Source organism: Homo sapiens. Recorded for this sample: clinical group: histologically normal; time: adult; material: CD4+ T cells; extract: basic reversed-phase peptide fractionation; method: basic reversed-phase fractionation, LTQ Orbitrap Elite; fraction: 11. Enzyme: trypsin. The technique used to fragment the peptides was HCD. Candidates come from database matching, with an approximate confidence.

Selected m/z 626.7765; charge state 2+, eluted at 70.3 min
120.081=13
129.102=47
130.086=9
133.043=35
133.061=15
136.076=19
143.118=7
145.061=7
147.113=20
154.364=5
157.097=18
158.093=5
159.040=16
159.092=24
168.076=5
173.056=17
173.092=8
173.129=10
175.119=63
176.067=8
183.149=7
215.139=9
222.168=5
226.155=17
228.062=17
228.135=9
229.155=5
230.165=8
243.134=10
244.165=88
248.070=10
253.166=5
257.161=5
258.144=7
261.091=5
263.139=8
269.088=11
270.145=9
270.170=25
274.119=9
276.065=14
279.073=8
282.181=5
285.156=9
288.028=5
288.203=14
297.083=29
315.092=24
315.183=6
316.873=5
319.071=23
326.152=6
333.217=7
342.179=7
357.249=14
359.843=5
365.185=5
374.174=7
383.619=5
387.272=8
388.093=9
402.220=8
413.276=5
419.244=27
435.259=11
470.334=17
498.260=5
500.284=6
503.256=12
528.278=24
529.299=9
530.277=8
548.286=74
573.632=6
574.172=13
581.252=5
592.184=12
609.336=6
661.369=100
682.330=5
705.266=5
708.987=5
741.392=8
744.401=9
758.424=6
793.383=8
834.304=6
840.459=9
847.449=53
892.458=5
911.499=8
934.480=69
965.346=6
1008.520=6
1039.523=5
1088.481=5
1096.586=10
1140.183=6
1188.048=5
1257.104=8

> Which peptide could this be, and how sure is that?
(carb)-DC(cam)SWIEMIR [near certain, 99%]

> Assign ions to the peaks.
y1 175.119
y2 288.203
y3 419.244
y4 548.286
y5 661.369
y6 847.449
y7 934.480
b1 159.040
b2 319.071
b4 592.184
b5 705.266
b6 834.304
b7 965.346
y1-NH3 158.093
y3-NH3 402.220
y4-H2O 530.277
b3-H2O 388.093
b4-H2O 574.172
internal IEM 374.174
C(cam) immonium 133.043
W immonium 159.092